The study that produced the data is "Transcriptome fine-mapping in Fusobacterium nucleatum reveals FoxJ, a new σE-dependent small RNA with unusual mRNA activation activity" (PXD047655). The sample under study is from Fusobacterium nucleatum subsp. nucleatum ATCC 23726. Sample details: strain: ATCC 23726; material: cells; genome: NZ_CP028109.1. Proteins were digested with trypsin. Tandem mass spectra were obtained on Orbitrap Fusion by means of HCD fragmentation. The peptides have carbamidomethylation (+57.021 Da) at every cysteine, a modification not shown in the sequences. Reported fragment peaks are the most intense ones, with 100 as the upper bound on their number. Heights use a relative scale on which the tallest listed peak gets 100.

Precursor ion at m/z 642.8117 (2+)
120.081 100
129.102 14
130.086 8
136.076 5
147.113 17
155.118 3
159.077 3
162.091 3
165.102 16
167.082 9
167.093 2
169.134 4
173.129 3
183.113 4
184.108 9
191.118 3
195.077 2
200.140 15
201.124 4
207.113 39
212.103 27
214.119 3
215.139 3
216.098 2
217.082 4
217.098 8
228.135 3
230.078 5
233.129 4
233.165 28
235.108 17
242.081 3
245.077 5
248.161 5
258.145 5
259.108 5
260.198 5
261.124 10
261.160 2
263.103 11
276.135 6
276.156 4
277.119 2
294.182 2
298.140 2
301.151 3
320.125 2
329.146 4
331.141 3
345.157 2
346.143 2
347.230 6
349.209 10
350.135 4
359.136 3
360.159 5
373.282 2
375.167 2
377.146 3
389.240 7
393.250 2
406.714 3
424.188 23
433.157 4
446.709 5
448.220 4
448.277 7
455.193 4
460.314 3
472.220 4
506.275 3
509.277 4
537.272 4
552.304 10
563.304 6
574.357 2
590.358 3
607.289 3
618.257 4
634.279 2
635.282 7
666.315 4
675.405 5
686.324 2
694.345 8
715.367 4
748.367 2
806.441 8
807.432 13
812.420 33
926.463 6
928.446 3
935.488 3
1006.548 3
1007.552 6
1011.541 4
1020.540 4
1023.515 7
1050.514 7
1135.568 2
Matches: {"SFDEMTNLSLK": "99%"}
Mods: none; Chemical formula: C55H89N13O20S; Calculated monoisotopic mass: 1283.6068 Da; Precursor mass error: +1.6 ppm; Explained intensity: 34%; Bond coverage: 9 of 10; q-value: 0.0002; Organism: Fusobacterium nucleatum; Observed mass: 1283.609 Da; Stretches of unproven order: S1-F2
Fragment ions: {"immonium F": 120.081, "a2": 207.113, "y1": 147.113, "b2": 235.108, "y1-H2O": 129.102, "b2-H2O": 217.098, "y7": 806.441, "y1-NH3": 130.086, "y9": 1050.514, "y3": 347.230, "y2": 260.198, "y6": 675.405, "b3": 350.135, "y8": 935.488, "y4": 460.314, "y5": 574.357}
Likely also present: FIPNPYYIEK (2+), giving b2 261.160, y2 276.156, y3 389.240, y4 552.304, y5 715.367, y6 812.420, y7 926.463, y8 1023.515